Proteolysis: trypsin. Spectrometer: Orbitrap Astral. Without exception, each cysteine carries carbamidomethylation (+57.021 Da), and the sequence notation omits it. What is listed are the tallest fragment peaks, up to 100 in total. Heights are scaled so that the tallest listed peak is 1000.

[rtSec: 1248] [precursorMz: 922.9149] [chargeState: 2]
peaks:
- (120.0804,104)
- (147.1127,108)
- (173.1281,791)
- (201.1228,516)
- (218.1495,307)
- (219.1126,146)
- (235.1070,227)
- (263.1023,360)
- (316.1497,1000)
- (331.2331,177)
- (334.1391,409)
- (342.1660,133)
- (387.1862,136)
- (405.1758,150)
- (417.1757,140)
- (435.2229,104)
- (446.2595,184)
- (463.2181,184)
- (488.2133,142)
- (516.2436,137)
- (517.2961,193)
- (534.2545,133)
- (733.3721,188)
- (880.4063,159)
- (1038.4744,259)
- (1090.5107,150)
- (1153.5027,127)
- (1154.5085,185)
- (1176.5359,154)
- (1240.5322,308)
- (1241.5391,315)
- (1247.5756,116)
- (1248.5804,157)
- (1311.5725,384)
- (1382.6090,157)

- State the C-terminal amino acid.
  Lysine, written K.

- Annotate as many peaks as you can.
  120.0804 Imm-F, 147.1127 y1, 173.1281 a2, 201.1228 b2, 218.1495 y2, 219.1126 internal-FA, 235.1070 internal-DF-CO, 263.1023 internal-DF, 316.1497 b3, 331.2331 y3, 334.1391 internal-DFA, 405.1758 internal-DFAA, 435.2229 a4, 446.2595 y4, 463.2181 b4, 516.2436 b5-H2O, 517.2961 y5, 534.2545 b5, 733.3721 y7, 880.4063 y8, 1038.4744 y10, 1153.5027 y11, 1176.5359 y12-CH4SO, 1240.5322 y12, 1241.5391 y12 M+1, 1247.5756 y13-CH4SO, 1248.5804 y13-CH4SO M+1, 1311.5725 y13, 1382.6090 y14

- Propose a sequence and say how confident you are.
  TVDFAASDSAM[Oxidation]SEADIAK (99%)

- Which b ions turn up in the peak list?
  b2, b3, b4 and b5.

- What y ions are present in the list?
  y1, y2, y3, y4, y5, y7, y8, y10, y11, y12, y13 and y14.